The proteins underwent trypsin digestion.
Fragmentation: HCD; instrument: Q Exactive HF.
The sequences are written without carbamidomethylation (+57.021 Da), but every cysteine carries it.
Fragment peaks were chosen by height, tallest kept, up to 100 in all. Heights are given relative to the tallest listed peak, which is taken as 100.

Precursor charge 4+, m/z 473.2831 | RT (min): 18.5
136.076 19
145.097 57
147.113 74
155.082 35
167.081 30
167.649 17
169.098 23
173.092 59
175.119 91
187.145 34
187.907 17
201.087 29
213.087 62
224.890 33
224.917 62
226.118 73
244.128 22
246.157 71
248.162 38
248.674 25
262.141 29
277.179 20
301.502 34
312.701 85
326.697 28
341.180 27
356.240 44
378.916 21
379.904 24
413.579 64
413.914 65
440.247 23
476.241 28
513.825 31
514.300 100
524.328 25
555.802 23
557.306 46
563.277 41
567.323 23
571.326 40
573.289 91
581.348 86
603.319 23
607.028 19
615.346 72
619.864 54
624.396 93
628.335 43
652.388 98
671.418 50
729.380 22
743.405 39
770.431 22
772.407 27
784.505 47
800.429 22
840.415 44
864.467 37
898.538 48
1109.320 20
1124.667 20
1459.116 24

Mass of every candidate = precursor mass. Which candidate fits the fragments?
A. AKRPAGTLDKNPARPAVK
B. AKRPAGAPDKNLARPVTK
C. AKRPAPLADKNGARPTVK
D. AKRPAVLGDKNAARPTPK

Chosen: B (AKRPAGAPDKNLARPVTK).

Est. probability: 0.99
Peak identities: 652.388 = b7; 624.396 = a7; 581.348 = b6; 147.113 = y1; 226.118 = internal-PAG; 413.914 = y11^3+i; 413.579 = y11^3; 619.864 = y11^2; 671.418 = y6; 898.538 = y8; 784.505 = y7; 356.240 = b3; 248.162 = y2; 864.467 = b9; 513.825 = y9^2; 326.697 = b7^2; 341.180 = internal-PDK; 524.328 = b5; 607.028 = y17^3